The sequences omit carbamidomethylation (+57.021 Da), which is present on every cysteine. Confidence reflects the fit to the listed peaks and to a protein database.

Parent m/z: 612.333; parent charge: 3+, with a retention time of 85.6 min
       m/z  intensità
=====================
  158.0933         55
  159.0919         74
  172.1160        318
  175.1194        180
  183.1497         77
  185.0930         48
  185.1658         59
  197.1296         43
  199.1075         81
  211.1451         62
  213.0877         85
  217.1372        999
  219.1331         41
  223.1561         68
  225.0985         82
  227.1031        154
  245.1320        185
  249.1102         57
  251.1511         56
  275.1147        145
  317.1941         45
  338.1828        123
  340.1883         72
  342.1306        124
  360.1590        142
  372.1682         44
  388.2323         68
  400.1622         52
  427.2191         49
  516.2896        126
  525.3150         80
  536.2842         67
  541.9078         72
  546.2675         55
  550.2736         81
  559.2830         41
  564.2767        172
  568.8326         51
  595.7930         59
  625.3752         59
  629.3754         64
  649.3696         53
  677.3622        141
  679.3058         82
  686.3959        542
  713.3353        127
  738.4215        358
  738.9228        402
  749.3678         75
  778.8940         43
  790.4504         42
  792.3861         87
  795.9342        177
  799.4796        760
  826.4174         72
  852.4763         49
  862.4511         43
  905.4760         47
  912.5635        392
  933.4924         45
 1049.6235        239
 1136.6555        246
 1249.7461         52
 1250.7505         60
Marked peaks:
217.1372	a2
799.4796	y8
686.3959	y7
738.9228	y14^2+ M+1
912.5635	y9
738.4215	y14^2+
1136.6555	y11
1049.6235	y10
245.1320	b2
175.1194	y1
795.9342	y15^2+
564.2767	internal-PELSH
227.1031	internal-PE
360.1590	b3
677.3622	internal-PELSHI
516.2896	y5
342.1306	internal-DPE
338.1828	internal-LSH
213.0877	internal-DP
225.0985	internal-SH
199.1075	internal-PE-CO
525.3150	y10^2+
340.1883	internal-PEL
388.2323	y4
223.1561	internal-HI-CO
629.3754	y6
1250.7505	y12 M+1
625.3752	y12^2+
251.1511	internal-HI
158.0933	y1-NH3
1249.7461	y12
568.8326	y11^2+
427.2191	internal-PELS
852.4763	y16^2+
185.0930	internal-DP-CO
317.1941	y3
ID: MLDPELSHIIGIQAAAR
Match confidence: near certain
Competing matches: none found
PTMs: none | Elemental formula: C80H135N23O24S | Bond coverage: 14 of 16 | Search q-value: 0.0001

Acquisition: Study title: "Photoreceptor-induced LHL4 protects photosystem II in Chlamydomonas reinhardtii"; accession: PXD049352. The origin of the sample is Chlamydomonas reinhardtii. Enzyme: trypsin. Instrument used: Orbitrap Exploris 480.